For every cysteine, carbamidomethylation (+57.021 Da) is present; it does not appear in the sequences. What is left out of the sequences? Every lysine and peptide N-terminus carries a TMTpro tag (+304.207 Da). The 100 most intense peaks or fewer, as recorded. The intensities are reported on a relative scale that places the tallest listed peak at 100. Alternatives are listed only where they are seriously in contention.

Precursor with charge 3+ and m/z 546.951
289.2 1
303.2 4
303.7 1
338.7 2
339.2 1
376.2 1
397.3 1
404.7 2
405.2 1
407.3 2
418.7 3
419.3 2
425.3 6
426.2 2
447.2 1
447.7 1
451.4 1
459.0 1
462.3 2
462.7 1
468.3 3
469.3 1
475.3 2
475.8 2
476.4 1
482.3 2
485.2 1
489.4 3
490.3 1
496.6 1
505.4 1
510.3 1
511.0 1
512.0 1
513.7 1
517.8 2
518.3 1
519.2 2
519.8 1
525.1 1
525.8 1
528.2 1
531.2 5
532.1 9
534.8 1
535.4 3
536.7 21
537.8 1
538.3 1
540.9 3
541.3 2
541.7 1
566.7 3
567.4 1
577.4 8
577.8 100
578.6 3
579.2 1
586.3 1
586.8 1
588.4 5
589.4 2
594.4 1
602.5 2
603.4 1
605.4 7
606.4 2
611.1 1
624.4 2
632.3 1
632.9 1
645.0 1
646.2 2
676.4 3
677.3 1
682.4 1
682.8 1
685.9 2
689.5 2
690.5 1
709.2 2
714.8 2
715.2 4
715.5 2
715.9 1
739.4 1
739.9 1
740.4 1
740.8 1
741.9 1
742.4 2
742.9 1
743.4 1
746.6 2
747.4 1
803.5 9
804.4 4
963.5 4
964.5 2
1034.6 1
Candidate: YHACGGSLLNSR
Confidence: firm
Other candidates: none close
Modifications: only the fixed ones; Matched intensity: 15%; Bond coverage: 5 of 11; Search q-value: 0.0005; Measured neutral mass: 1637.831 Da; Order not fixed by the main ion series: G5-L8, L9-R12
Ions assigned:
489.4	y4
803.5	y8
963.5	y9
468.3	b1
605.4	b2
303.2	b2^2+
676.4	b3
418.7	b4^2+
469.3	b1 13C
490.3	y4 13C
606.4	b2 13C
677.3	b3 13C
804.4	y8 13C
964.5	y9 13C

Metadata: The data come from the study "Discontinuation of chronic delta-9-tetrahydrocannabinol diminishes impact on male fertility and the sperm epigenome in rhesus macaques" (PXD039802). Species: Macaca mulatta. Conditions of this sample: run type: fraction series; material: seminal fluid; mixed conditions: pre-THC, moderate THC, heavy THC and post-discontinuation samples plus pooled reference. The digesting enzyme was trypsin. Mass spectrometer used: Orbitrap Fusion. The fragment scans are low resolution (about ±0.5 m/z).